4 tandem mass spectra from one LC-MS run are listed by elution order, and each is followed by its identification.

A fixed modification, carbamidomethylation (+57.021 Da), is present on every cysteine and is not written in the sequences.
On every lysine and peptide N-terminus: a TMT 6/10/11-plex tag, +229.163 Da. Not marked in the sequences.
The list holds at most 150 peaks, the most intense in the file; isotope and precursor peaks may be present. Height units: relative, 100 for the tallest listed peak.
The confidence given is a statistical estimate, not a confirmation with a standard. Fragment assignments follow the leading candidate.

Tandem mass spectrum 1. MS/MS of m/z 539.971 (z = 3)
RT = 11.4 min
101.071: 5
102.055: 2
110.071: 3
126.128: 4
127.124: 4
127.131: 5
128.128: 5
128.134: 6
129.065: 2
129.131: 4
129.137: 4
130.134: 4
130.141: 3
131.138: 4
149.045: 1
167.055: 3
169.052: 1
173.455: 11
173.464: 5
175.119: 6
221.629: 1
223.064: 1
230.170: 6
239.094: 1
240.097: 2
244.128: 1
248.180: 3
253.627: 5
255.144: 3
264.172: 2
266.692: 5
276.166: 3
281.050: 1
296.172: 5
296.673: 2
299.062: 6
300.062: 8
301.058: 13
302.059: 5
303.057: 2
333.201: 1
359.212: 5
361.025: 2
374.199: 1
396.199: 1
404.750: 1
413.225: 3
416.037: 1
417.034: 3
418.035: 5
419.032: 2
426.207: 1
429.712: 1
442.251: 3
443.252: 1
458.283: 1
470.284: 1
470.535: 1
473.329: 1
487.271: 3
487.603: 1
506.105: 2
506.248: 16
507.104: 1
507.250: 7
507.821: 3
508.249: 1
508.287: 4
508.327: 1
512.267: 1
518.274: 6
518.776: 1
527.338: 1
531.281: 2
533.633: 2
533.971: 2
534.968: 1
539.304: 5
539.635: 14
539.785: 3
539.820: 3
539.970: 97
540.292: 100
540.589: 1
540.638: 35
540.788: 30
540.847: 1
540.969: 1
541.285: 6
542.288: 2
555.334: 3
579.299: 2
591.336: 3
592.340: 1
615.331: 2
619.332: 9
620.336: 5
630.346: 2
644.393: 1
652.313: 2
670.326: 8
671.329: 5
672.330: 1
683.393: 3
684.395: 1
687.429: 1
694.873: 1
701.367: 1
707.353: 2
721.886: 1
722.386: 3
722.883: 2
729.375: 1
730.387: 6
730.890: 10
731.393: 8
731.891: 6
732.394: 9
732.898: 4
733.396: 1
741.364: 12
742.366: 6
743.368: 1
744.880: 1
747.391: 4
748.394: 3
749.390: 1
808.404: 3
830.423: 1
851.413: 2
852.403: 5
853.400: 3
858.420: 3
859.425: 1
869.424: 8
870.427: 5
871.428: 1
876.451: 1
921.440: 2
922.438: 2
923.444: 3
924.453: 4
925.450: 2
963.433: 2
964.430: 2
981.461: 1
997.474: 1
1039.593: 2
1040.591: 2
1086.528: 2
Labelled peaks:
Imm-Q	101.07
Imm-E	102.06
tag reporter	126.13
tag reporter	127.12
tag reporter	127.13
tag reporter	128.13
tag reporter	128.13
tag reporter	129.13
tag reporter	129.14
tag reporter	130.13
tag reporter	130.14
tag reporter	131.14
y1+	175.12
whole tag	230.17
y2++	266.69
b1+	359.21
b3+	487.27
precursor-H2O+++	533.97
precursor+++	539.97
b4+	615.33
y9++	630.35
y3-NH3+	644.39
b5+	729.38
a6+	830.42
b6+	858.42
b6+ 13C	859.43
b8+	1086.53
Putative IDs:
  EGAQNEVEKR, fairly confident, 90%

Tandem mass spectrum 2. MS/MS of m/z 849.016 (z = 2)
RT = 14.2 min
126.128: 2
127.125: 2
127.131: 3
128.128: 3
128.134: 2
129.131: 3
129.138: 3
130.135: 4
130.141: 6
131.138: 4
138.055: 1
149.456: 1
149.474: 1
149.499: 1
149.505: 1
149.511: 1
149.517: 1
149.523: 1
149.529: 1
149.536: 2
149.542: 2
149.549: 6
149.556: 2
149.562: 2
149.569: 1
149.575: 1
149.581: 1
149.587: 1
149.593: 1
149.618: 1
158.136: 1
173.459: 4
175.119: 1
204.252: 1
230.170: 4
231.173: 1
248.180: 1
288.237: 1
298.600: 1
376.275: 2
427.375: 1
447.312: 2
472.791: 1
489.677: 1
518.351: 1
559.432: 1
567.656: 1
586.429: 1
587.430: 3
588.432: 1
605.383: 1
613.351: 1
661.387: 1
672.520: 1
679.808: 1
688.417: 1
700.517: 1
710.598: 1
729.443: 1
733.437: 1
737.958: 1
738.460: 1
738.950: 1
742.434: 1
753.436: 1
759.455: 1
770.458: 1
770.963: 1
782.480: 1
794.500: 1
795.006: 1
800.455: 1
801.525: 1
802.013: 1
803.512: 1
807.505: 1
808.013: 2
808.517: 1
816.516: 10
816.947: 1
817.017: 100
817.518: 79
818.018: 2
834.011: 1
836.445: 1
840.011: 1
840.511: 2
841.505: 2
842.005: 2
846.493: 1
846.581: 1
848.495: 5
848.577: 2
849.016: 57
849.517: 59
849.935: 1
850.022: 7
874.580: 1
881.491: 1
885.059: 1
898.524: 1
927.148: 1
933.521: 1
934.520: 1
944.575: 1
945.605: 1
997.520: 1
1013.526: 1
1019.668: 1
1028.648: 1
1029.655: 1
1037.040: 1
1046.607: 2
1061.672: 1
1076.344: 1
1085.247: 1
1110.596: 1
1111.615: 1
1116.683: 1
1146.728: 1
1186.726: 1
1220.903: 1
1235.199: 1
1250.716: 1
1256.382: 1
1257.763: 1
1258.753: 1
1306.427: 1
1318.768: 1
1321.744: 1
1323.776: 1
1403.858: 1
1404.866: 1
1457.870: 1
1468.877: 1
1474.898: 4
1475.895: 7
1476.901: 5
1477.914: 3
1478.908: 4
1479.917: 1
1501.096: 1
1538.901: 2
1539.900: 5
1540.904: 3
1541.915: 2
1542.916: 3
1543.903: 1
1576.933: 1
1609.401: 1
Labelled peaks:
tag reporter	126.13
tag reporter	127.13
tag reporter	127.13
tag reporter	128.13
tag reporter	128.13
tag reporter	129.13
tag reporter	129.14
tag reporter	130.14
tag reporter	130.14
tag reporter	131.14
whole tag	230.17
whole tag 13C	231.17
y1+	376.28
y2+	447.31
y3+	518.35
a1+	559.43
b1+	587.43
b1+ 13C	588.43
y4+	605.38
b9++	661.39
a2+	672.52
y5-CH4SO+	688.42
b2+	700.52
y6-CH4SO+	759.46
precursor-CH4SO++	817.02
precursor-CH4SO++ 13C	817.52
precursor-CH4SO++ 13C2	818.02
precursor-H2O++	840.01
precursor-NH3++	840.51
y7-CH4SO+	846.49
a4+	846.58
precursor++	849.02
precursor++ 13C	849.52
precursor++ 13C2	850.02
b4+	874.58
y8-CH4SO+	933.52
y8-CH4SO+ 13C	934.52
b5+	945.61
y8+	997.52
b6-CH4SO+	1028.65
b6-CH4SO+ 13C	1029.66
y9-CH4SO+	1046.61
y9+	1110.60
b8-CH4SO+	1186.73
b8+	1250.72
b9-CH4SO+	1257.76
b9+	1321.74
Putative IDs:
  KLSSAM[Oxidation]SAAK, fairly confident, 90%

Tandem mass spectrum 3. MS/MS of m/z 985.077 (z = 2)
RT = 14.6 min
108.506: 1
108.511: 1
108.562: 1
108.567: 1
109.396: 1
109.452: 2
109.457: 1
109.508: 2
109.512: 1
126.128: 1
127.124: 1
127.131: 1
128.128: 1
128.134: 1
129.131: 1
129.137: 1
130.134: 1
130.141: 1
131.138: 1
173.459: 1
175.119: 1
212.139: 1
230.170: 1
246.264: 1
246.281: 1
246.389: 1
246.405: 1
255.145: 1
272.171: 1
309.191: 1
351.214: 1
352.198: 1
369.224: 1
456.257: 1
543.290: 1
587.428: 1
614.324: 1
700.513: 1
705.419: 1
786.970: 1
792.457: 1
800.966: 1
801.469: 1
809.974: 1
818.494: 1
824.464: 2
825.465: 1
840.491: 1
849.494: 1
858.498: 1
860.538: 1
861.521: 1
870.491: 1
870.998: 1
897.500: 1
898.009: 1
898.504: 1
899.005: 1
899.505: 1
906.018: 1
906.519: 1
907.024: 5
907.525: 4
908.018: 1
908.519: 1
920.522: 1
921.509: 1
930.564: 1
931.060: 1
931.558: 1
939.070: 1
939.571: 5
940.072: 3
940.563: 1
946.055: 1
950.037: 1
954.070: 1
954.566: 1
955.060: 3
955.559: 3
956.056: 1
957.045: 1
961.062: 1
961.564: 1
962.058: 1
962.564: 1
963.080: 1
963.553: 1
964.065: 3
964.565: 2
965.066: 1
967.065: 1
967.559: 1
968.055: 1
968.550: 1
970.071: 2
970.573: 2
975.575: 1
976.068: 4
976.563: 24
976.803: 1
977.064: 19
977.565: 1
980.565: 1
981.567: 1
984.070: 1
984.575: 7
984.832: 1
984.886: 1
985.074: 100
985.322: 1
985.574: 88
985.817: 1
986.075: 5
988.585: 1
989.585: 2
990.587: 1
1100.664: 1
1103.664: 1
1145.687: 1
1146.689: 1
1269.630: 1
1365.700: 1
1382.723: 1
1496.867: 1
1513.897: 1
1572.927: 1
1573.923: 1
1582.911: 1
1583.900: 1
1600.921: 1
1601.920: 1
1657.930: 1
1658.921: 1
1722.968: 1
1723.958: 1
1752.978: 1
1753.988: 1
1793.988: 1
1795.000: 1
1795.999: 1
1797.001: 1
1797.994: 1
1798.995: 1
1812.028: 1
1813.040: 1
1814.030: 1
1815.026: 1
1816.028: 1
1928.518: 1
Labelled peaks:
tag reporter	126.13
tag reporter	127.12
tag reporter	127.13
tag reporter	128.13
tag reporter	128.13
tag reporter	129.13
tag reporter	129.14
tag reporter	130.13
tag reporter	130.14
tag reporter	131.14
y1+	175.12
whole tag	230.17
y2-NH3+	255.15
y2+	272.17
y3-H2O+	351.21
y3-NH3+	352.20
y3+	369.22
y4+	456.26
y5+	543.29
b1+	587.43
y6+	614.32
b2+	700.51
b8-NH3++	705.42
b10-NH3++	792.46
b10++	800.97
b10++ 13C	801.47
y8+	824.46
y8+ 13C	825.47
b11-H2O++	840.49
b11++	849.49
b3+	860.54
precursor-H2O++	976.07
precursor-NH3++	976.56
precursor-NH3++ 13C	977.06
precursor-NH3++ 13C2	977.57
y9+	980.57
y9+ 13C	981.57
precursor++	985.07
precursor++ 13C	985.57
precursor++ 13C2	986.08
b4+	989.59
b4+ 13C	990.59
b5+	1145.69
b5+ 13C	1146.69
y11+	1269.63
y12-NH3+	1365.70
y12+	1382.72
b9-NH3+	1496.87
b9+	1513.90
a10+	1572.93
a10+ 13C	1573.92
b10-H2O+	1582.91
b10-NH3+	1583.90
b10+	1600.92
b10+ 13C	1601.92
Putative IDs:
  KLCERPLASSPPR, confident, 99%

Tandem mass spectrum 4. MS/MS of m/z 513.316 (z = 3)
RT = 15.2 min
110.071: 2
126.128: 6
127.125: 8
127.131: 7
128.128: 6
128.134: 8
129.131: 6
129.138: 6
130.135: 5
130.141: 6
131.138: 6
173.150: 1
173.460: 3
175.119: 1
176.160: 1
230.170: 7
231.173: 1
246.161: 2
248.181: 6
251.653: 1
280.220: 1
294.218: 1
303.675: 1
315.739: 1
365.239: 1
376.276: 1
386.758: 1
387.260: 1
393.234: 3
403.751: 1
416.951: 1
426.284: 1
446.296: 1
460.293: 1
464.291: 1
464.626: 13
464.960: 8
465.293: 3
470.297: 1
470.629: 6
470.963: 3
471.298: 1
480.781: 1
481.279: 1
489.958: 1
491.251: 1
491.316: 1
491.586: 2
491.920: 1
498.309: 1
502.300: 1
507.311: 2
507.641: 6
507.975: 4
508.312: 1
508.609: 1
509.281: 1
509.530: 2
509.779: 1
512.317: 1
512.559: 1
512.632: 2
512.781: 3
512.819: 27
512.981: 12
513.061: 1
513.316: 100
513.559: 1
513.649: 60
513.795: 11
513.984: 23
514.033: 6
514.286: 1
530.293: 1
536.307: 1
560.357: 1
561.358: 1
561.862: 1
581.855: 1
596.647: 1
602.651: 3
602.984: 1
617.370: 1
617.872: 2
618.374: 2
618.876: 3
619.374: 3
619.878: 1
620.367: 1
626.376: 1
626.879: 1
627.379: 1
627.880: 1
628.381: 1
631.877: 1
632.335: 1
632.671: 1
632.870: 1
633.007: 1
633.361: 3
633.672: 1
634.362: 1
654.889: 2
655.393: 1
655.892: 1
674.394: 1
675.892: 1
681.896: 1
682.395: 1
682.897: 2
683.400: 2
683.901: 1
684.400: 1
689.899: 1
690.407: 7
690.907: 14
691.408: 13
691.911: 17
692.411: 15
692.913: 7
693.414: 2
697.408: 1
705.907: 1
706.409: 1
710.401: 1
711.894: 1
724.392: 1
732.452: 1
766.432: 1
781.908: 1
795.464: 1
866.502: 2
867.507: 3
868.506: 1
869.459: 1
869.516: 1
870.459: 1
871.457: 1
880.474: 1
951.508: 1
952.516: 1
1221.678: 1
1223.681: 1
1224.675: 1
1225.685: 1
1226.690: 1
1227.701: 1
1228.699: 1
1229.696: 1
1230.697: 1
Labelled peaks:
tag reporter	126.13
tag reporter	127.13
tag reporter	127.13
tag reporter	128.13
tag reporter	128.13
tag reporter	129.13
tag reporter	129.14
tag reporter	130.14
tag reporter	130.14
tag reporter	131.14
whole tag	230.17
whole tag 13C	231.17
b1++	294.22
b3++	386.76
b3++ 13C	387.26
b4++	460.29
precursor-H2O+++	507.31
precursor-NH3+++	507.64
precursor-NH3+++ 13C	507.98
precursor-NH3+++ 13C2	508.31
precursor+++	513.32
precursor+++ 13C	513.65
precursor+++ 13C2	513.98
y4+	766.43
y5+	880.47
y6+	951.51
y6+ 13C	952.52
Putative IDs:
  KANFKDQ, fairly confident, 90%

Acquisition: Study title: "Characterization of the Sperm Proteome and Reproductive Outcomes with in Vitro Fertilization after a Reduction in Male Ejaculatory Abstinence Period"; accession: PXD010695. The sample comes from Homo sapiens. Sample details: material: sperm from semen; clinical group: normal. Digestion of the proteins employed trypsin. The instrument was Orbitrap Fusion, and the fragmentation method was HCD.